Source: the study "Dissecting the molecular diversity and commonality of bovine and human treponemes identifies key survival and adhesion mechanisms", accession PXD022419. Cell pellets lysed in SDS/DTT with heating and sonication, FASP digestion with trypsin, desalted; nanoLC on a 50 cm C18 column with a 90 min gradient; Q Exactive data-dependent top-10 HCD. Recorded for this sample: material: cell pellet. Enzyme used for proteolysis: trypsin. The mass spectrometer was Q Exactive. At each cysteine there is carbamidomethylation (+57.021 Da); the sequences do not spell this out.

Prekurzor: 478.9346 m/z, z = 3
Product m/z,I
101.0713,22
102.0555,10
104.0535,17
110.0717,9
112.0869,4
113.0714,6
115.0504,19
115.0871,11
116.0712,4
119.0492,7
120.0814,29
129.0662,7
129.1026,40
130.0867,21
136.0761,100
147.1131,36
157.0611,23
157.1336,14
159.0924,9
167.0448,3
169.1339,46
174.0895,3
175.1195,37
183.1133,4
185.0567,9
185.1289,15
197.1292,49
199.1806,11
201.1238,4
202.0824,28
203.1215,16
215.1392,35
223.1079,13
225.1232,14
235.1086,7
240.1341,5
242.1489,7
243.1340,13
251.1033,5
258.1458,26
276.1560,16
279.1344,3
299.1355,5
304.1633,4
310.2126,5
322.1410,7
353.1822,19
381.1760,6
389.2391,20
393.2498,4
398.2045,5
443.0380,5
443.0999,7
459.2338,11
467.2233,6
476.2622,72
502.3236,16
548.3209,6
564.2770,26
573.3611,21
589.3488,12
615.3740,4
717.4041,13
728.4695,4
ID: SNPVLTSYAIIEK - 99%
Calculated monoisotopic mass: 1433.7766 Da
Precursor mass error: +3.7 ppm
Share of listed intensity explained: 36%
Backbone bonds with an ion: 8 of 12
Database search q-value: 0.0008
Protein: Aminopeptidase P family protein (FUT82_13130, A0A0B7GR24)
Residues: 208-220
Observed mass: 1433.782 Da
Marked peaks: 136.0761 Y immonium, 129.1026 y1-H2O, 147.1131 y1, 202.0824 b2, 258.1458 y2-H2O, 130.0867 y1-NH3, 573.3611 y5, 389.2391 y3, 276.1560 y2, 502.3236 y4, 102.0555 E immonium, 185.0567 b2-NH3, 322.1410 int SYA, 381.1760 b4-NH3, 398.2045 b4, 299.1355 b3, 310.2126 int PVL, 174.0895 a2